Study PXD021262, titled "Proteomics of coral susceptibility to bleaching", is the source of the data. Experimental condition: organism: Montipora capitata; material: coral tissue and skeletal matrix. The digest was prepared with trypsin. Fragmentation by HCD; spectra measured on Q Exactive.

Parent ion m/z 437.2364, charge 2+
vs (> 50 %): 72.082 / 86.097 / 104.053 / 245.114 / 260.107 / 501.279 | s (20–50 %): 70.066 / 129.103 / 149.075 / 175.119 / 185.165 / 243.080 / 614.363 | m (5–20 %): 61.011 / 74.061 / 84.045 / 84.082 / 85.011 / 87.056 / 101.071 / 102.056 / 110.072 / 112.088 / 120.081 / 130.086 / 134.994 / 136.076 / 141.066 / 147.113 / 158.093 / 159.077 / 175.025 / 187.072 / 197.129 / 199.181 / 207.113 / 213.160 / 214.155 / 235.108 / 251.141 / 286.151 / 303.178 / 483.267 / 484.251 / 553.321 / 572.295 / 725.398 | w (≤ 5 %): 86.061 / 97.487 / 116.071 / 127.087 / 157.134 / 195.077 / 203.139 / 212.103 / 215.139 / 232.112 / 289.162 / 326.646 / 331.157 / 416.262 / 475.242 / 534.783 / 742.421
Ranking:
- MQIPTQR: probable
Mods: none | Formula: C36H64N12O11S | Explained intensity: 53% | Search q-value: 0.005
Ion assignments:
m/z 70.066: Imm-P
m/z 74.061: Imm-T
m/z 84.045: Imm-Q-17
m/z 86.097: Imm-L/I
m/z 101.071: Imm-Q
m/z 104.053: Imm-M
m/z 112.088: Imm-R-17
m/z 158.093: y1-17
m/z 175.119: y1
m/z 232.112: a2
m/z 243.080: b2-17
m/z 251.141: y4^2
m/z 260.107: b2
m/z 286.151: y2-17
m/z 303.178: y2
m/z 483.267: y4-18
m/z 484.251: y4-17
m/z 501.279: y4
m/z 614.363: y5
m/z 725.398: y6-17
m/z 742.421: y6